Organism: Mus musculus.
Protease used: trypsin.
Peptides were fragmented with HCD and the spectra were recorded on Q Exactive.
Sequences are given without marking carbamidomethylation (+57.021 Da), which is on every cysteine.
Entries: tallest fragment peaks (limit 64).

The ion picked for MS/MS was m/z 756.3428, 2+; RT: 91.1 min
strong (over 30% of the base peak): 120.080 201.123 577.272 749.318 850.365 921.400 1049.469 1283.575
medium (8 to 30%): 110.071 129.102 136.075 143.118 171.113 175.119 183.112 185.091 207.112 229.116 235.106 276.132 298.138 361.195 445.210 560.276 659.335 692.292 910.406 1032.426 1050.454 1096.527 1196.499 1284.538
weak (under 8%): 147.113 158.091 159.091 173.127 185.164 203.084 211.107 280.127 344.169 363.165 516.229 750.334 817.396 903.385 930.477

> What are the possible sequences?
EVSFQATGDSEWR, 0.99

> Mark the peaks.
y1 = 175.119 | y2 = 361.195 | y4 = 577.272 | y5 = 692.292 | y6 = 749.318 | y7 = 850.365 | y8 = 921.400 | y9 = 1049.469 | y11 = 1283.575 | b2 = 229.116 | y1-NH3 = 158.091 | y2-NH3 = 344.169 | y8-H2O = 903.385 | y9-NH3 = 1032.426 | y9-H2O++ = 516.229 | b2-H2O = 211.107 | b3-H2O = 298.138 | b4-H2O = 445.210 | a2 = 201.123 | internal SF-CO = 207.112 | internal SF = 235.106 | internal FQ = 276.132 | internal SFQ = 363.165 | immonium F = 120.080 | immonium W = 159.091

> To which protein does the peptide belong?
Complement component 1 Q subcomponent-binding protein, mitochondrial (C1qbp, O35658), residues 204 to 216.

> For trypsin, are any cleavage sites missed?
Zero.